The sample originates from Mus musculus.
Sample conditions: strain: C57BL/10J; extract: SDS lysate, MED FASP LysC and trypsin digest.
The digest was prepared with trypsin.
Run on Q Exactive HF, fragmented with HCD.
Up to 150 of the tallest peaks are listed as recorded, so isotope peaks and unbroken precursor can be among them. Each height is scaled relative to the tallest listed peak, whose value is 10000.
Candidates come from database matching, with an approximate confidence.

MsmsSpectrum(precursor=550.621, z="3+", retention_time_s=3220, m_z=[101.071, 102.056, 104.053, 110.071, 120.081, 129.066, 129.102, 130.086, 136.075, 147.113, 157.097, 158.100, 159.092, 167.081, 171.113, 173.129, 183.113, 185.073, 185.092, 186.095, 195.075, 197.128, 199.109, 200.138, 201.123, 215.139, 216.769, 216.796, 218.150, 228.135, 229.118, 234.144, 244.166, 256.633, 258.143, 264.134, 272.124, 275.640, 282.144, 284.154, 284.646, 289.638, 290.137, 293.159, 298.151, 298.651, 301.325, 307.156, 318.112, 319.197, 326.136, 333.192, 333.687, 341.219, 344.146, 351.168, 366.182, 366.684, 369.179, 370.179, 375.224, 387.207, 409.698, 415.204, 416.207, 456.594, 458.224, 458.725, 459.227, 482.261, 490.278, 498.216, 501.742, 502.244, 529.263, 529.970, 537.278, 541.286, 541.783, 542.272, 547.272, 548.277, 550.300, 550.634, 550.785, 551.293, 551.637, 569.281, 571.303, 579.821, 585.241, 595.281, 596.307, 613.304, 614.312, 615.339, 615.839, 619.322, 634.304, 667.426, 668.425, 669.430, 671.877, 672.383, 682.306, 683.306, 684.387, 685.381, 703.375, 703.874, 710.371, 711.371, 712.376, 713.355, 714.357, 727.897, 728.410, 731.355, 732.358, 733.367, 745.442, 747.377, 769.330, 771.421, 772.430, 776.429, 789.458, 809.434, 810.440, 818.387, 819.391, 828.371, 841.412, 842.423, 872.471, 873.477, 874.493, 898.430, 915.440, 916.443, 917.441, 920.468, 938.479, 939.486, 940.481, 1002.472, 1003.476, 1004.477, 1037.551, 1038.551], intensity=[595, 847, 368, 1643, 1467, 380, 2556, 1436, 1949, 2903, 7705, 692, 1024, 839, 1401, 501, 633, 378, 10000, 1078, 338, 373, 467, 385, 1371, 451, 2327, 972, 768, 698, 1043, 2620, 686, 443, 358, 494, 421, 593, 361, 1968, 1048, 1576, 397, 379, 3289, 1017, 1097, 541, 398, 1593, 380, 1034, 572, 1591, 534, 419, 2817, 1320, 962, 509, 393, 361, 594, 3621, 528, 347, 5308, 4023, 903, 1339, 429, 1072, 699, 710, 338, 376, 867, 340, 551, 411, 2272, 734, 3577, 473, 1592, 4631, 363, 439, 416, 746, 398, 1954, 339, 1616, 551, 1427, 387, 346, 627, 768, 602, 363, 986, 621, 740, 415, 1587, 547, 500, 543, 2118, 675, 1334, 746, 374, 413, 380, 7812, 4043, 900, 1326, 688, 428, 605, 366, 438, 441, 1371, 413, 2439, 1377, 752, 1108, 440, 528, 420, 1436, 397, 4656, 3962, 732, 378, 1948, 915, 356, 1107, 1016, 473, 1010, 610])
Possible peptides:
- SRGNPTVEVDLYTAK - very strong, 99%
Monoisotopic mass: 1648.8420 Da | Observed mass: 1648.841 Da | Stretches of unproven order: S1-N4, D10-L11
Assigned peaks: 102.06 imm E; 129.10 y1-H2O+; 130.09 y1-NH3+; 136.08 imm Y; 147.11 y1+; 200.14 y2-H2O+; 201.12 y2-NH3+; 218.15 y2+; 256.63 b5++; 298.15 b6-H2O++; 298.65 b6-H2O++ 13C; 307.16 b6++; 319.20 y3+; 326.14 internal-EVD-H2O; 344.15 internal-EVD; 387.21 a4+; 415.20 b4+; 416.21 b4+ 13C; 482.26 y4+; 613.30 b6+; 614.31 b6+ 13C; 710.37 y6+; 711.37 y6+ 13C; 712.38 b7+; 809.43 y7+; 810.44 y7+ 13C; 841.41 b8+; 842.42 b8+ 13C; 920.47 y8-H2O+; 938.48 y8+; 939.49 y8+ 13C; 940.48 y8+ 13C2; 1037.55 y9+; 1038.55 y9+ 13C